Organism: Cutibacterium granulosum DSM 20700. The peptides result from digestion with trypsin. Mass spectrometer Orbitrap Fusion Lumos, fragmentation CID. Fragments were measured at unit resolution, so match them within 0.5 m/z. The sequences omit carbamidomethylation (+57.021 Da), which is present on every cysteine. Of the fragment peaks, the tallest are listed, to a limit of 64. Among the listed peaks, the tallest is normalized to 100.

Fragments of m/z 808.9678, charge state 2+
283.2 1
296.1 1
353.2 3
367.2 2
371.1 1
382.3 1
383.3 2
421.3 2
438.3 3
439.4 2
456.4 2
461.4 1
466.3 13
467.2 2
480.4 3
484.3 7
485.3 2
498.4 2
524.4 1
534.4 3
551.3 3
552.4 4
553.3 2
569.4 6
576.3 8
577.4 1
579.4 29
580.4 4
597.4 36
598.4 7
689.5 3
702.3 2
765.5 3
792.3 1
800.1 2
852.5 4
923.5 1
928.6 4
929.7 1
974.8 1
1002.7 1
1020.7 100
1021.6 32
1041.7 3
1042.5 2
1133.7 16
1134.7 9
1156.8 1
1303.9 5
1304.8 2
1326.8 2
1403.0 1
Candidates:
1. TLVGLLPAYLN[Deamidated]GLSGK (0.99)
Molecular formula: C75H125N17O22
Calculated mass: 1615.9185 Da
Mass error: +1.6 ppm
Cleavages seen: 7 of 15
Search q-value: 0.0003
Protein: Protein translocase subunit SecA (secA, U1GM93)
Species: Cutibacterium granulosum
Peak annotations:
* 576.3 = y6
* 689.5 = y7
* 852.5 = y8
* 1020.7 = y10
* 1133.7 = y11
* 1303.9 = y13
* 484.3 = b5
* 597.4 = b6
* 765.5 = b8
* 928.6 = b9
* 1041.7 = b10
* 1326.8 = b13
* 353.2 = b4-H2O
* 466.3 = b5-H2O
* 579.4 = b6-H2O
* 456.4 = a5
* 569.4 = a6
* 467.2 = b5-H2O+i
* 485.3 = b5+i
* 577.4 = y6+i
* 598.4 = b6+i
* 929.7 = b9+i
* 1021.6 = y10+i
* 1042.5 = b10+i
* 1134.7 = y11+i
* 1304.8 = y13+i